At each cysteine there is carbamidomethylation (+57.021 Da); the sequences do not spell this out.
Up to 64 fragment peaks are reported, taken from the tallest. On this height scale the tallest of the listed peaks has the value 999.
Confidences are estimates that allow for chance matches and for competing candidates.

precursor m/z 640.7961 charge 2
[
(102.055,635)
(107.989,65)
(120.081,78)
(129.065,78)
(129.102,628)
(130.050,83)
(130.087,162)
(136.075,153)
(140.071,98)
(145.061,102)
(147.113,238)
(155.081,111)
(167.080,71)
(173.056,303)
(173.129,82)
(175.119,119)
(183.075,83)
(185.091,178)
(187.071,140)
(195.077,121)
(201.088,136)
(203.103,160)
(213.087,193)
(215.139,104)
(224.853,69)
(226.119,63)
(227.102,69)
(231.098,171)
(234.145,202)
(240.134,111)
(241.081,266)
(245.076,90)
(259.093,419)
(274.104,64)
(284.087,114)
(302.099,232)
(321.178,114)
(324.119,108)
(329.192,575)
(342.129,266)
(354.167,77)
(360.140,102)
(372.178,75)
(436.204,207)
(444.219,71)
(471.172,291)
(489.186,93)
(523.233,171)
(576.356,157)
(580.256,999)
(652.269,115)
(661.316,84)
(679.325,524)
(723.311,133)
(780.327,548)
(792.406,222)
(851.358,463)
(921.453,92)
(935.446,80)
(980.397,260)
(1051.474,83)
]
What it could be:
  ETEELVGSN(+0.98)SSK, 0.98
Mods: deamidation on N9
Calculated mass: 1279.5780 Da
Intensity explained: 55%
Protein: Serine/threonine-protein phosphatase 4 regulatory subunit 2 (PPP4R2, Q9NY27)
Taxon: Homo sapiens
Identified fragments:
102.055 → a(1)
129.102 → y(1)-H2O
130.087 → y(1)-NH3
145.061 → int GS
147.113 → y(1)
203.103 → a(2)
213.087 → b(2)-H2O
231.098 → b(2)
234.145 → y(2)
241.081 → int EE-H2O
259.093 → int EE
321.178 → y(3)
342.129 → b(3)-H2O
354.167 → int EEL-H2O
360.140 → b(3)
372.178 → int EEL
436.204 → y(4)
471.172 → b(4)-H2O
489.186 → b(4)
523.233 → y(5)
580.256 → y(6)
661.316 → y(7)-H2O
679.325 → y(7)
792.406 → y(8)
921.453 → y(9)

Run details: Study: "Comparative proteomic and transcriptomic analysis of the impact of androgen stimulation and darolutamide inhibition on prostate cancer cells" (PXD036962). In terms of species, the sample is from Homo sapiens. Peptides were generated by digestion with trypsin. Instrument = Q Exactive Plus; fragmentation = HCD.